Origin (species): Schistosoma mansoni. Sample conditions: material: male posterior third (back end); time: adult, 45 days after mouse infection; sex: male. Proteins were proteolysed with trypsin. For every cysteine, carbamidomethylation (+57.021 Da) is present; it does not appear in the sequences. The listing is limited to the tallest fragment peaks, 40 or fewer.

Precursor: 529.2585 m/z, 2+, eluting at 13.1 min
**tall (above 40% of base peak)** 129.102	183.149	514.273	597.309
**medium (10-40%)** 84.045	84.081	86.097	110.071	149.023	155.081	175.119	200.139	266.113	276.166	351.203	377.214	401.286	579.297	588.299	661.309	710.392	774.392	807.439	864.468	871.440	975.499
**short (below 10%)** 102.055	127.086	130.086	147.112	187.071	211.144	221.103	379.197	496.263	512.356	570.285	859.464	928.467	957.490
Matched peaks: [(175.119, "y1"), (276.166, "y2"), (377.214, "y3"), (514.273, "y4"), (661.309, "y5"), (774.392, "y6"), (871.440, "y7"), (928.467, "y8"), (187.071, "b2"), (496.263, "y4-H2O"), (597.309, "y5-CH4SO"), (710.392, "y6-CH4SO"), (864.468, "y8-CH4SO"), (266.113, "b3-H2O"), (379.197, "b4-H2O"), (102.055, "a1"), (84.045, "imm(E-H2O)"), (86.097, "imm(L/I)"), (110.071, "imm(H)")]
Best candidate: EGPIM[Oxidation]HTTR
Confidence in the match: firm, 99%
Modified residues: oxidation on M5; Precursor mass error: +0.2 ppm; Matched intensity: 54%; From protein: Adenylyl cyclase-associated protein (G4LVI8); Protein positions: 292-300; Neutral mass: 1056.502 Da